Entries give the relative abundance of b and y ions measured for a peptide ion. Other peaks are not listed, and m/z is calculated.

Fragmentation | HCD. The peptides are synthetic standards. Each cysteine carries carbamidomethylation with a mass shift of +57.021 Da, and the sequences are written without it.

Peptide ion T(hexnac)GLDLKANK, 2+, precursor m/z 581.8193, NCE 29
147.113,18 (y1)
401.245,38 (y7^2+)
429.756,26 (y8^2+)
460.288,31 (y4)
573.372,100 (y5)
688.399,80 (y6)
831.446,32 (b6)

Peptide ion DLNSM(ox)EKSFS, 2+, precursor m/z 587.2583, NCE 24
106.050,43 (y1)
229.118,85 (b2)
253.118,57 (y2)
340.150,10 (y3)
343.161,33 (b3)
416.181,6 (y7^2+)
417.687,8 (b7^2+)
430.193,14 (b4)
461.203,25 (b8^2+)
468.245,15 (y4)
473.203,88 (y8^2+)
529.745,7 (y9^2+)
534.737,39 (b9^2+)
577.229,8 (b5)
597.288,24 (y5)
706.271,12 (b6)
744.323,24 (y6)
831.355,81 (y7)
834.366,15 (b7)
921.398,96 (b8)
945.398,100 (y8)
1068.467,39 (b9)

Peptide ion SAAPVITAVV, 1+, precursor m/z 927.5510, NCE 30
159.076,10 (b2)
217.155,7 (y2)
230.114,19 (b3)
327.166,40 (b4)
426.235,100 (b5)
539.319,38 (b6)
640.366,31 (b7)
698.445,12 (y7)
711.404,39 (b8)
810.472,17 (b9)

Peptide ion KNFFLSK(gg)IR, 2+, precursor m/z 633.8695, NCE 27
175.119,24 (y1)
243.145,16 (b2)
288.203,12 (y2)
390.214,14 (b3)
537.282,10 (b4)
569.822,8 (y8^2+)
617.373,63 (y4)
650.366,12 (b5)
730.457,59 (y5)
877.525,82 (y6)
1024.594,88 (y7)
1092.620,10 (b8)
1138.637,100 (y8)

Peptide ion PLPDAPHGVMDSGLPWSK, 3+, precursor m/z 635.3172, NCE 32
147.113,14 (y1)
211.144,48 (b2)
234.145,18 (y2)
393.201,3 (b8^2+)
420.224,6 (y3)
494.261,2 (b5)
517.277,61 (y4)
591.314,2 (b6)
637.795,3 (b13^2+)
657.319,19 (y12^2+)
687.382,4 (y6)
705.845,19 (y13^2+)
741.364,19 (y14^2+)
774.414,14 (y7)
785.394,2 (b8)
798.877,10 (y15^2+)
847.404,100 (y16^2+)
889.441,9 (y8)
903.946,8 (y17^2+)
1020.482,14 (y9)
1119.550,4 (y10)
1176.572,15 (y11)
1313.631,3 (y12)
1410.683,5 (y13)

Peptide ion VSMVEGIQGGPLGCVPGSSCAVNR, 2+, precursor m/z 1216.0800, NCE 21
175.119,6 (y1)
289.162,13 (y2)
318.148,2 (b3)
388.230,3 (y3)
417.217,3 (b4)
459.267,3 (y4)
546.259,3 (b5)
603.281,3 (b6)
619.298,4 (y5)
706.330,6 (y6)
716.365,13 (b7)
793.362,2 (y7)
844.423,14 (b8)
850.384,3 (y8)
858.401,3 (y17^2+)
901.445,6 (b9)
914.943,2 (y18^2+)
943.454,9 (y19^2+)
947.436,100 (y9)
958.466,9 (b10)
1007.975,7 (y20^2+)
1046.505,11 (y10)
1057.510,4 (y21^2+)
1123.030,3 (y22^2+)
1168.603,10 (b12)
1206.535,7 (y11)
1225.625,5 (b13)
1263.557,17 (y12)
1385.655,6 (b14)
1473.694,12 (y14)
1484.724,35 (b15)
1530.715,7 (y15)
1587.737,18 (y16)
1715.795,11 (y17)
1885.901,2 (y19)